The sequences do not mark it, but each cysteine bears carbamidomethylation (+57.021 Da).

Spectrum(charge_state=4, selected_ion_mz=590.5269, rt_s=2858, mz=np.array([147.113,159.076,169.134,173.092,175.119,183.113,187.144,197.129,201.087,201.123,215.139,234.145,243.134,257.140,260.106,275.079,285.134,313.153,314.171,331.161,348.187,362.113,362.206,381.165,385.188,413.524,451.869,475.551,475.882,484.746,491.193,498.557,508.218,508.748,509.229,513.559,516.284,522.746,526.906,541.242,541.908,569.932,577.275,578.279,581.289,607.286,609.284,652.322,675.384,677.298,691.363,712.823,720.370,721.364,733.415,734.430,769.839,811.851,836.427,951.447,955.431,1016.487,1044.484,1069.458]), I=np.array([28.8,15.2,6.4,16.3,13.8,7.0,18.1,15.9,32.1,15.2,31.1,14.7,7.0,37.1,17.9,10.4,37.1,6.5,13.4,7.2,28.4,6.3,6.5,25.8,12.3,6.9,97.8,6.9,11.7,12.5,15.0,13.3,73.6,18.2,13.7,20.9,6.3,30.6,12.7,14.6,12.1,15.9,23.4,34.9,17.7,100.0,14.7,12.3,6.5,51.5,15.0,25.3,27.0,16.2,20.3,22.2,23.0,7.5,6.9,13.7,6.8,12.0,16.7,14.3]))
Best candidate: HFNPRFNMHGDANTIVCNSK
Assignment confidence: 0.99
Chemical formula: C100H151N33O30S2; Intensity explained: 62%; Bonds covered: 12 of 19; Neutral mass: 2358.078 Da; Termini: one end was not made by the enzyme
Assigned peaks:
y(1)	147.113
internal TI-CO	187.144
internal TI-H2O	197.129
internal TI	215.139
y(2)	234.145
a(2)	257.140
internal VC	260.106
internal CN	275.079
b(2)	285.134
y(3)-NH3	331.161
y(3)	348.187
internal CNS	362.113
b(3)-H2O	381.165
b(10)+++	413.524
b(11)+++	451.869
b(12)+++	475.551
b(12)+++ isotope	475.882
y(4)-NH3	491.193
y(4)	508.218
b(13)+++	513.559
b(8)++	522.746
y(5)	607.286
b(11)++	677.298
b(12)++	712.823
y(6)	720.370
b(13)++	769.839
b(14)-NH3++	811.851
a(8)	1016.487
b(8)	1044.484

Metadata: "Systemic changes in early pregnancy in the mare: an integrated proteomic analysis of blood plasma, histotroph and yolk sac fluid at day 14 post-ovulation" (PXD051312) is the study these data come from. Species of origin: Equus caballus. Digest: trypsin. Fragmentation used: HCD.